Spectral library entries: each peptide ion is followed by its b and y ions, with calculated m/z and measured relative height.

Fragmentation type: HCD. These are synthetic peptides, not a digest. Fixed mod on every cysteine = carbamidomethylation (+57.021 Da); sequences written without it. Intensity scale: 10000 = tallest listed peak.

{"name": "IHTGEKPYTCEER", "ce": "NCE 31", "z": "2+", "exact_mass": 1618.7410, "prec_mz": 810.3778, "mzs": [954.399, 251.150, 1369.605, 1268.558, 685.306, 753.836, 1082.494, 666.357, 304.162, 352.198, 538.262, 1316.594, 175.119], "intensities": [10000, 9766, 7739, 4812, 4001, 3455, 3254, 2310, 2219, 2216, 1338, 1220, 1213], "annotation": ["y7", "b2", "y11", "y10", "y11++", "y12++", "y8", "b6", "y2", "b3", "b5", "b11", "y1"]}

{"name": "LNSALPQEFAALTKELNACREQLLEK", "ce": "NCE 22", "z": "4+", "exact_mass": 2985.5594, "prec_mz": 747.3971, "mzs": [743.388, 830.100, 742.909, 920.485, 228.134, 867.795, 386.203, 891.474, 499.287, 958.499, 958.517, 315.166, 1244.647, 147.113], "intensities": [10000, 8369, 6279, 4543, 2502, 1892, 1135, 963, 845, 833, 833, 795, 253, 182], "annotation": ["b20+++", "y21+++", "b14++", "y24+++", "b2", "y22+++", "b4", "y23+++", "b5", "y25+++", "y16++", "b3", "y21++", "y1"]}

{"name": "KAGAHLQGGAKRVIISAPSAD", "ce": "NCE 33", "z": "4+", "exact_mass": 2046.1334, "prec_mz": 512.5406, "mzs": [134.045, 553.665, 829.994, 205.082, 529.986, 794.476, 586.016, 389.167, 465.257, 578.341, 353.703, 615.027, 463.281, 110.071, 750.960, 694.418, 446.243, 500.976, 510.291, 200.139, 706.399, 573.988, 233.132, 257.161, 382.214], "intensities": [10000, 6312, 6104, 4423, 1773, 1670, 1403, 1384, 1303, 1300, 1096, 1086, 843, 834, 781, 764, 622, 602, 541, 514, 419, 349, 265, 237, 177], "annotation": ["y1", "b17+++", "b17++", "y2", "b16+++", "b16++", "b18+++", "y4", "b5", "b6", "b7++", "b19+++", "b14+++", "H immonium", "b15++", "b14++", "b10++", "b15+++", "b11++", "b2", "b7", "y17+++", "b5++", "b3", "b8++"]}

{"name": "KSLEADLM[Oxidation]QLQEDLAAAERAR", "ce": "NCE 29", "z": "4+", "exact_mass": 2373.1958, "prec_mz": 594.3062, "mzs": [615.315, 671.857, 551.286, 735.887, 757.409, 644.325, 452.726, 486.765, 429.251, 1032.503, 904.444, 516.755, 539.939, 809.404, 573.297, 458.261, 529.298, 379.208, 372.709, 577.633, 175.119, 337.191, 410.546, 448.241, 329.218, 490.927, 1145.587, 402.257, 301.672, 246.156, 216.134, 322.666, 201.632], "intensities": [10000, 4126, 3611, 3508, 2595, 1698, 1255, 1182, 1144, 918, 883, 739, 715, 428, 379, 318, 308, 255, 205, 195, 166, 157, 154, 135, 135, 132, 128, 127, 90, 77, 59, 58, 53], "annotation": ["y11++", "y12++", "y10++", "y13++", "b7", "b6", "b8++", "y9++", "y8++", "b9", "b8", "b9++", "y14+++", "y14++", "b10++", "b4", "b5", "b7++", "y7++", "y15+++", "y1", "y6++", "y11+++", "y12+++", "b3", "y13+++", "b10", "y3", "y5++", "y2", "b2", "b6++", "y3++"]}

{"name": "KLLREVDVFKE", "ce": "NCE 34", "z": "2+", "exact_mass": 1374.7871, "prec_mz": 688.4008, "mzs": [854.509, 276.155, 1100.646, 953.578, 427.758, 242.186, 477.293, 423.224, 148.060, 614.874, 550.827, 522.292, 739.482, 511.371, 640.414, 637.319, 370.245, 355.270, 736.388], "intensities": [10000, 7059, 5897, 4553, 2997, 2169, 1906, 1737, 1285, 1193, 805, 785, 567, 443, 368, 212, 208, 163, 156], "annotation": ["b7", "y2", "b9", "b8", "b7++", "b2", "b8++", "y3", "y1", "b10++", "b9++", "y4", "b6", "b4", "b5", "y5", "b6++", "b3", "y6"]}

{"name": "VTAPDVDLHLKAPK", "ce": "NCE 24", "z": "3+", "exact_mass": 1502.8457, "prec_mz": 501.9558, "mzs": [652.372, 616.854, 702.896, 201.123, 510.814, 568.327, 244.166, 403.766, 315.203, 147.113, 921.552, 693.441, 806.525, 443.298, 1135.647, 1232.700], "intensities": [10000, 9727, 4868, 2083, 580, 566, 524, 414, 330, 204, 203, 170, 103, 99, 80, 68], "annotation": ["y12++", "y11++", "y13++", "b2", "y9++", "y10++", "y2", "y7++", "y3", "y1", "y8", "y6", "y7", "y4", "y10", "y11"]}

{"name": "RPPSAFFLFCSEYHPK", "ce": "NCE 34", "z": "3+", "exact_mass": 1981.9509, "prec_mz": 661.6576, "mzs": [803.420, 656.352, 916.504, 920.393, 760.362, 1067.462, 244.166, 509.283, 402.214, 1063.572, 458.756, 381.224, 544.288, 147.113, 673.330, 328.679, 1180.546, 460.700, 532.290, 534.234, 1439.678, 191.116, 438.246, 1602.741, 255.145, 380.685, 254.161, 590.776, 1327.614, 1223.603], "intensities": [10000, 7446, 6396, 4775, 4441, 3955, 3481, 2252, 1674, 1635, 1600, 1504, 1345, 971, 925, 870, 779, 671, 661, 395, 347, 203, 190, 165, 155, 130, 126, 113, 99, 97], "annotation": ["b7", "b6", "b8", "y7", "y6", "y8", "y2", "b5", "b7++", "b9", "b8++", "y3", "y4", "y1", "y5", "b6++", "y9", "y7++", "b9++", "y8++", "b12", "y3++", "b4", "b13", "b5++", "y6++", "b2", "y9++", "y10", "b10"]}

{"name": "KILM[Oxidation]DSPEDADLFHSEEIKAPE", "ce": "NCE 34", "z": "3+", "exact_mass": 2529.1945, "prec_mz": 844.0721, "mzs": [245.113, 316.150, 987.443, 148.060, 242.186, 355.270, 444.245, 617.333, 704.365, 1231.551, 520.256, 1043.985, 1045.487, 858.401, 1143.552, 814.885, 815.415, 913.926, 930.460, 1039.505, 902.447, 922.922, 502.306, 523.247, 1108.033, 616.279, 800.878, 557.329, 558.766, 957.442, 1186.574, 1344.635, 593.791, 746.355, 401.212, 352.686], "intensities": [10000, 1152, 482, 394, 390, 317, 290, 285, 284, 262, 239, 188, 179, 167, 166, 157, 152, 127, 126, 115, 114, 98, 90, 77, 72, 65, 56, 54, 52, 49, 46, 38, 35, 32, 25, 23], "annotation": ["y2", "y3", "b17++", "y1", "b2", "b3", "y4", "b5", "b6", "b11", "y9++", "b18++", "b9", "b15++", "b20++", "b14++", "y7", "y16++", "b8", "y9", "y8", "b16++", "b4", "b9++", "b19++", "b11++", "y14++", "y5", "b10++", "y17++", "y10", "b12", "y10++", "b13++", "b7++", "b6++"]}